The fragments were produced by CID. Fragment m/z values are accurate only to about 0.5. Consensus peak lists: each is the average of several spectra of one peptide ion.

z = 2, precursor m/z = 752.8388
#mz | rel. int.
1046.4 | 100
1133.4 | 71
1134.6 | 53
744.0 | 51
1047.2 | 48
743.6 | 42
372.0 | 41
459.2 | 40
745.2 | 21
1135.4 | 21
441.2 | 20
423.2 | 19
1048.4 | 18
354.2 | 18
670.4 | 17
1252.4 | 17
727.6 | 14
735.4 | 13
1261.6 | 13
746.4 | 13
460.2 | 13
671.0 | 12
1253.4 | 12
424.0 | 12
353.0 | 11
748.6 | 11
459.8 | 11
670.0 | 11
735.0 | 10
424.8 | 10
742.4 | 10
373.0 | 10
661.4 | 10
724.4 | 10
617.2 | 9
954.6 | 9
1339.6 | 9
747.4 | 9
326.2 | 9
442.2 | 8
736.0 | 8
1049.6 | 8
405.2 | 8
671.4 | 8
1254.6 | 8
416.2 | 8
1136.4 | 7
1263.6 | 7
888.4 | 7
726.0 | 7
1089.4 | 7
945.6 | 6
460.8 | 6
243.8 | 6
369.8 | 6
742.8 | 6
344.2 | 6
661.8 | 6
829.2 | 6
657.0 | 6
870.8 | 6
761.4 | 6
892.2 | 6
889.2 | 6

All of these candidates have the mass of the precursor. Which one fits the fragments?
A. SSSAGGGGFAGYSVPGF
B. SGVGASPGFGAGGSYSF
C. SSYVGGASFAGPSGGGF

Option B.

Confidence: 0.99
Peak assignments:
mz,ion
416.2,y3 +YSF
617.2,y6 +GGS
892.2,y9 +FGA
1046.4,y11 +PG
1133.4,y12 +S
1261.6,y14 +GA
372.0,b5
459.2,b6 +S
888.4,b11
945.6,b12 +G
1089.4,b14 +GS
1252.4,b15 +Y
1339.6,b16 +S
354.2,b5-H2O
441.2,b6-H2O
742.4,b9-H2O
344.2,a5
744.0,p-H2O++
373.0,b5 M+1
1134.6,y12 M+1
1253.4,b15 M+1